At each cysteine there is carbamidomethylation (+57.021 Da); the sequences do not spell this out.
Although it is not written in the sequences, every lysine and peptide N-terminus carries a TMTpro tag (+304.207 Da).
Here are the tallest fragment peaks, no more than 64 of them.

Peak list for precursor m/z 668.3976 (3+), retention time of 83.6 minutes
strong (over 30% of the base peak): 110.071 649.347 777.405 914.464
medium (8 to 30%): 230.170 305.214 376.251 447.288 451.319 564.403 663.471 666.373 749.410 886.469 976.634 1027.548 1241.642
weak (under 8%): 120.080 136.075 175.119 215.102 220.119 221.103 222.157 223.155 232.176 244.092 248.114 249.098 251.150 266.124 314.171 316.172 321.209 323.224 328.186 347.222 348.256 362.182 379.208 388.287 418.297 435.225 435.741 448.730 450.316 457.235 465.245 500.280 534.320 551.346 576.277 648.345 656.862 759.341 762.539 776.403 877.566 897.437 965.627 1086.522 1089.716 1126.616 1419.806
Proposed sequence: AASDQHIVDVVLK
Probability correct: 99%
PTMs: only the fixed ones | Chemical formula: C77[13C]14H153N19[15N]4O26 | Precursor mass error: +0.1 ppm | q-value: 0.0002 | Protein: Collagen alpha-2(IX) chain (Col9a2, Q07643) | Taxon: Mus musculus | Residues whose order the peaks leave open: none
Ion assignments: 110.07: H immonium | 215.10: internal VD | 223.16: internal HI-28 | 244.09: internal DQ | 251.15: internal HI | 266.12: internal QH | 305.21: intact tag | 314.17: internal VDV | 328.19: internal IVD | 348.26: a_1 | 376.25: b_1 | 379.21: internal QHI | 447.29: b_2 | 448.73: b_6-18^2 | 451.32: y_1 | 465.25: internal HIVD | 534.32: b_3 | 564.40: y_2 | 649.35: b_4 | 663.47: y_3 | 749.41: a_5 | 762.54: y_4 | 777.41: b_5 | 877.57: y_5 | 886.47: a_6 | 897.44: b_6-17 | 914.46: b_6 | 976.63: y_6 | 1027.55: b_7 | 1089.72: y_7 | 1126.62: b_8 | 1241.64: b_9

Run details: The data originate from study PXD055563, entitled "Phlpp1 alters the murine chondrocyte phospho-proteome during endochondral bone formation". Species: Mus musculus. Sample conditions: material: chondrocytes; extract: total protein (unenriched); fraction: 03. Peptides were generated by digestion with trypsin. The mass spectrometer used for acquisition was Orbitrap Fusion Lumos.